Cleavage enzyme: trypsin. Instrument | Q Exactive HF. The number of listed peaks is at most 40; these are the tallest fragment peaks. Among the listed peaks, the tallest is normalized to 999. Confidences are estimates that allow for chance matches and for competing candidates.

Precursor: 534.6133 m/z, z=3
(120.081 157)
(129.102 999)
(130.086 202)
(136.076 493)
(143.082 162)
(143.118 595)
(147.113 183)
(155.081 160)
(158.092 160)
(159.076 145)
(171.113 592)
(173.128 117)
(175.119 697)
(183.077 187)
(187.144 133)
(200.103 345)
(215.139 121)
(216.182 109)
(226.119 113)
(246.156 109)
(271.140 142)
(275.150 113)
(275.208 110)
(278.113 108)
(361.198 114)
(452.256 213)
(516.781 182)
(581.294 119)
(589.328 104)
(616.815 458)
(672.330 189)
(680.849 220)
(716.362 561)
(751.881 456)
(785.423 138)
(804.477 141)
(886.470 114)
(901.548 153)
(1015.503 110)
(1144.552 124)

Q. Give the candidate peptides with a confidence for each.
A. VAAQAEETGRETLAR, 99%

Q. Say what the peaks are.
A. 175.119 = y1+ | 246.156 = y2+ | 589.328 = y5+ | 452.256 = y8++ | 516.781 = y9++ | 581.294 = y10++ | 616.815 = y11++ | 680.849 = y12++ | 716.362 = y13++ | 751.881 = y14++ | 171.113 = b2+ | 158.092 = y1-NH3+ | 785.423 = y7-NH3+ | 886.470 = y8-NH3+ | 1144.552 = y10-NH3+ | 672.330 = y12-NH3++ | 143.118 = a2+ | 143.082 = internal AA | 159.076 = internal TG | 187.144 = internal TL-CO | 200.103 = internal AQ | 215.139 = internal TL | 271.140 = internal AAQ

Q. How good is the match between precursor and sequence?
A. Taking 534.6129 as the calculated m/z, the error equals +0.7 ppm.

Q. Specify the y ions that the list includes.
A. y1, y2, y5, y8, y9, y10, y11, y12, y13 and y14.

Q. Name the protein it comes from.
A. Protein transport protein SEC9 (ABL_00766, A0A117DV90, Aspergillus niger), residues 220 to 234; number of other genes with the same peptide: 6.

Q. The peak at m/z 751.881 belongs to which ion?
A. mz=751.881; ion=y14++; description=the last 14 residues (AAQAEETGRETLAR), charge 2+